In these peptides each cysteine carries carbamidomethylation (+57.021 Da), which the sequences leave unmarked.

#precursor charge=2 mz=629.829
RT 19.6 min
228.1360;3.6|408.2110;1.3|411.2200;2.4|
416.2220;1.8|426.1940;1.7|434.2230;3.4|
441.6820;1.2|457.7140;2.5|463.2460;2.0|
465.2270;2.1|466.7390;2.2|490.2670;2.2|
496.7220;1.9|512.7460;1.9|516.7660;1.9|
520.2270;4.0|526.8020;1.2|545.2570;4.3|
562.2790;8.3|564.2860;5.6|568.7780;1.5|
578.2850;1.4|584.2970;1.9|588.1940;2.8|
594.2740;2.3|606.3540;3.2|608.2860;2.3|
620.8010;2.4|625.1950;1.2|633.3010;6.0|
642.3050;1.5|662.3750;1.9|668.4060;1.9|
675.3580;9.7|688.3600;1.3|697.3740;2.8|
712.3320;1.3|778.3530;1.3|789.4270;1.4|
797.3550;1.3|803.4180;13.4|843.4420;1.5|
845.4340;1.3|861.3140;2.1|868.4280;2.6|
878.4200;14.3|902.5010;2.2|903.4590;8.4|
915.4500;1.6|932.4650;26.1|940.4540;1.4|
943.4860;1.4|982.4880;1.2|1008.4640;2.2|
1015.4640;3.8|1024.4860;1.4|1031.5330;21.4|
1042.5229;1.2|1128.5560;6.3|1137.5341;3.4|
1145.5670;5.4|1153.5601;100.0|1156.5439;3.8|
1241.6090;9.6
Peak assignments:
m/z 434.2230: y_4
m/z 562.2790: y_5 +Q
m/z 675.3580: y_6 +L
m/z 803.4180: y_7 +Q
m/z 932.4650: y_8 +E
m/z 466.7390: y_8(2+)
m/z 1031.5330: y_9 +V
m/z 1145.5670: y_10 +N
m/z 228.1360: b_2 +IN
m/z 584.2970: b_5 +VEQ
m/z 697.3740: b_6 +L
m/z 545.2570: y_5-NH3
m/z 915.4500: y_8-NH3
m/z 1128.5560: y_10-NH3
m/z 564.2860: y_10-H2O(2+)
m/z 1024.4860: b_9-NH3
Matches:
1. INVEQLQTDAK [near certain, 99%]
Modifications: none | Backbone bonds with an ion: 7 of 10 | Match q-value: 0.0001 | Protein match: Uncharacterized protein (PDIGIT_LOCUS6655, A0A9W4XUR3) | Protein positions: 1428-1438

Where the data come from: The sample comes from Periconia digitata. The sample: strain: Y3 (CNCM I-4278); material: mycelium. Digestion enzyme: trypsin. The measurements were made on timsTOF Pro.